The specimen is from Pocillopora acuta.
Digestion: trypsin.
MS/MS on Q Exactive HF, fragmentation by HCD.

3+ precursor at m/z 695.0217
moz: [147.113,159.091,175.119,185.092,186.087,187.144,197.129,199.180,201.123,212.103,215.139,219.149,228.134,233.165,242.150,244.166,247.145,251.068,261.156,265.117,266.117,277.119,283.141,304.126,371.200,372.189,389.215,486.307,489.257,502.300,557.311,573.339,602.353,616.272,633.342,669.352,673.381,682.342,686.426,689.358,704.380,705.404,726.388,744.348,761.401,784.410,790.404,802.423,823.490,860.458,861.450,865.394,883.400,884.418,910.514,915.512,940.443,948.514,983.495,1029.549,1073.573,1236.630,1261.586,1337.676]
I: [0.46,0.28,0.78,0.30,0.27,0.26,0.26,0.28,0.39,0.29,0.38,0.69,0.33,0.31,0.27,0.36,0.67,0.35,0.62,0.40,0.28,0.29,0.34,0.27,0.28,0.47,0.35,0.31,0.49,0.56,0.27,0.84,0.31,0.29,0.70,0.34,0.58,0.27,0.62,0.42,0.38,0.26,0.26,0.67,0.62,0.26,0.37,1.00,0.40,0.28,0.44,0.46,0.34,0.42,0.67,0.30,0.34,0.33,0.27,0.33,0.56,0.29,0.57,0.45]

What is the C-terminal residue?
Arginine, written R.

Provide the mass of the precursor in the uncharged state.
From (m/z − 1.00728) × 3 we get 2082.043 Da.

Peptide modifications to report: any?
No, nothing to report.

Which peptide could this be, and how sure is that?
QTAANFLTYYSHISPTIR
Reliability: secure

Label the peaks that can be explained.
- y1+, 175.12
- b2-H2O+, 212.10
- b3-H2O+, 283.14
- b4+, 372.19
- y4+, 486.31
- y5+, 573.34
- b6-NH3+, 616.27
- y11++, 669.35
- y6+, 686.43
- precursor-NH3+++, 689.36
- y13-H2O++, 790.40
- y7+, 823.49
- y8+, 910.51
- y9+, 1073.57
- y10+, 1236.63
- y11+, 1337.68

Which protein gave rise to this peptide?
RRM domain-containing protein (pdam_00012966, A0A3M6TRY4, Pocillopora damicornis), residues 90 to 107; it is shared, with other genes numbering 1.

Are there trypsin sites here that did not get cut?
No missed cleavages.

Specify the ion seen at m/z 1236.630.
m/z 1236.630 corresponds to y10+, i.e. the last 10 residues (YYSHISPTIR), charge 1+.